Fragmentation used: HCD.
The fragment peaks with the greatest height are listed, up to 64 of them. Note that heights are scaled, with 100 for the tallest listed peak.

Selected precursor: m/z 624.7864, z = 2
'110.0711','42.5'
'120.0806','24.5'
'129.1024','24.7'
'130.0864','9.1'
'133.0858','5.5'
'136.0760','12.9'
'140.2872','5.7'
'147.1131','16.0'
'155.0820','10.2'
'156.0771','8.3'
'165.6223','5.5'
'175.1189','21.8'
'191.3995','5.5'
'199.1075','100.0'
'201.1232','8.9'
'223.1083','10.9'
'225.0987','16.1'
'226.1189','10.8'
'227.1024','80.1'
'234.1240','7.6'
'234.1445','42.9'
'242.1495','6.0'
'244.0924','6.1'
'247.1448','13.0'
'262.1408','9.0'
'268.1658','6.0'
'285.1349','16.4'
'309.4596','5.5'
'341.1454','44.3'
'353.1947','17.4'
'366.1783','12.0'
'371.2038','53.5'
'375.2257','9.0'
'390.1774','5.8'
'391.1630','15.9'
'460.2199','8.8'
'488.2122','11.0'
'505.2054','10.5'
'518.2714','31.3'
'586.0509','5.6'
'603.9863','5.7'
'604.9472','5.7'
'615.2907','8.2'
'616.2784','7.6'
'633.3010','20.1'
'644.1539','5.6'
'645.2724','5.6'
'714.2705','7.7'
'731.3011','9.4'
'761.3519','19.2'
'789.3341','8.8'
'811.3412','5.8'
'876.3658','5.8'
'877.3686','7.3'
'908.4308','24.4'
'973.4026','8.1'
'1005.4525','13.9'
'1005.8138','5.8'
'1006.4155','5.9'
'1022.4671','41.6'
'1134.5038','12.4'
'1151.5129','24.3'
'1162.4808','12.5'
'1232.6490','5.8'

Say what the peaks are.
y1 +K (147.1131), y2 +S (234.1445), y3 +H (371.2038), y4 +F (518.2714), y5 +D (633.3010), y6 +Q (761.3519), y7 +F (908.4308), y8 +N (1022.4671), y9 +E (1151.5129), b2 +PE (227.1024), b3 +N (341.1454), b4 +F (488.2122), b5 +Q (616.2784), b6 +D (731.3011), y1-H2O (129.1024), y1-NH3 (130.0864), y3-H2O (353.1947), y5-H2O (615.2907), y8-NH3 (1005.4525), b6-NH3 (714.2705), a2 (199.1075), a4 (460.2199), internal-HS (225.0987), internal-EN (244.0924), internal-FH (285.1349), internal-NFQ (390.1774), internal-ENF (391.1630), internal-NFQD (505.2054), immonium H (110.0711), immonium F (120.0806)

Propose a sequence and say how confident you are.
  PENFQDFHSK: high

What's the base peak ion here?
The ion a2 gives the peak at m/z 199.1075; it corresponds to the first 2 residues (PE), charge 1+, minus CO.

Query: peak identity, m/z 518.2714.
You are looking at y4 at m/z 518.2714, which corresponds to the last 4 residues (FHSK), charge 1+.

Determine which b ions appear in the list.
b2, b3, b4, b5 and b6.